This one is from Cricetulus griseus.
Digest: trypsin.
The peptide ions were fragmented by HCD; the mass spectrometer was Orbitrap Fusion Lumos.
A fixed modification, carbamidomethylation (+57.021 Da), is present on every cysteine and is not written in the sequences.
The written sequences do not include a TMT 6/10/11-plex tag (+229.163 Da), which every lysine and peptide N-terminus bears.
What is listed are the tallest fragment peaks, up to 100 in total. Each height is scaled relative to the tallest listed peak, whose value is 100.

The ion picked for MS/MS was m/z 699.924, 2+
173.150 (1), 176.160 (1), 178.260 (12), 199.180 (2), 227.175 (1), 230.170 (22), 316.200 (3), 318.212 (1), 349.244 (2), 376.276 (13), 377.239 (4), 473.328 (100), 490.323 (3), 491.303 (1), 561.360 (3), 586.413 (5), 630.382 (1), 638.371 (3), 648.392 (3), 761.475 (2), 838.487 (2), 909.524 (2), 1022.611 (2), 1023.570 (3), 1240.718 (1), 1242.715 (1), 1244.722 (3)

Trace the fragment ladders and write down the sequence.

A neutral mass of 1397.833 Da follows from the precursor at m/z 699.924 with charge 2+.

y ions: C-terminus first, starting mass water plus a proton (19.018):
y1 376.276: +357.258 = K(+229.16)
y2 491.303: +115.027 = D
y3 638.371: +147.068 = F
y5 838.487: +200.116 = possibly L/I + S, or T + V (order not shown)
y6 909.524: +71.037 = A
y7 1022.611: +113.087 = L/I
Step from the last y ion to MH+: 376.23 = F with the terminal +229.16

b series, read from the N-terminus, starting from a proton (1.007):
b1 377.239: +376.232 = F with the terminal +229.16
b2 490.323: +113.084 = L/I
b3 561.360: +71.037 = A
b4 648.392: +87.032 = S
b5 761.475: +113.083 = L/I
b7 1023.570: +262.095 = possibly D + F, or M + M (order not shown)
Going from the last b ion to the whole peptide (MH+ minus water): 357.26 = K(+229.16)

Answer: the peptide is FLASIFDK, with calculated mass 1397.832 Da. The steps do not tell L from I, so the letters chosen there are not shown by the ladders.

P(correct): 99%
Fragment assignments: 230.17: tag ion, 349.24: a1, 376.28: y1, 377.24: b1, 490.32: b2, 491.30: y2, 561.36: b3, 630.38: b4-H2O, 638.37: y3, 648.39: b4, 761.48: b5, 838.49: y5, 909.52: y6, 1022.61: y7, 1023.57: b7